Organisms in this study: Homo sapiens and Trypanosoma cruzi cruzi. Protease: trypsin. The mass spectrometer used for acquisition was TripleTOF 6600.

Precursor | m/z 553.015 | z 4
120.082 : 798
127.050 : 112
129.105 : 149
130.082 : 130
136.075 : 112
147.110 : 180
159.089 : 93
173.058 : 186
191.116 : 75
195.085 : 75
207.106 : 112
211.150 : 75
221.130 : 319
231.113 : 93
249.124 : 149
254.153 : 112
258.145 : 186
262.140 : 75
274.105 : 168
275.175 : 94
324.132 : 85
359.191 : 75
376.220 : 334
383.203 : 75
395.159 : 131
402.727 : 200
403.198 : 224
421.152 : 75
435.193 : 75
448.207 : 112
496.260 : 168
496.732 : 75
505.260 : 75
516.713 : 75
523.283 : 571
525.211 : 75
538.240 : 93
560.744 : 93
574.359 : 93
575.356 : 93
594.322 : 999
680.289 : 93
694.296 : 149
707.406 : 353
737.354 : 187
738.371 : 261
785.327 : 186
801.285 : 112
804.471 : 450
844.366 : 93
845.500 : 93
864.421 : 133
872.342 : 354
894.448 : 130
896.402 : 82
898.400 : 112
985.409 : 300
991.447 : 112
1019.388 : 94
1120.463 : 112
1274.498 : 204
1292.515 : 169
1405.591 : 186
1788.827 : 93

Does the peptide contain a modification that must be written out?
Yes. To report: carbamidomethylation on C6.

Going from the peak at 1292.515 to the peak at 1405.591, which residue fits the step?
Spacing 113.076 -> leucine or isoleucine (L/I), residue mass 113.084.

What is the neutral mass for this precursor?
Using (m/z − 1.00728) × 4, the mass is 2208.031 Da.

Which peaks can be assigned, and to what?
594.322 y5, 120.082 immonium F, 523.283 y4, 804.471 y7, 707.406 y6, 376.220 y3, 221.130 internal TF-CO, 1274.498 b12-H2O, 402.727 y7++, 173.058 b2, 1405.591 b13, 258.145 y2-NH3, 147.110 y1, 1292.515 b12, 274.105 b3, 249.124 internal TF, 694.296 b13-H2O++, 275.175 y2, 231.113 internal TF-H2O, 324.132 internal GHE, 359.191 y3-NH3

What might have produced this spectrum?
1. GDTFSC(cam)MVGHEALPLAFTQK, 99%

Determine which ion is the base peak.
Assignment for m/z 594.322: y5, i.e. the last 5 residues (AFTQK), charge 1+.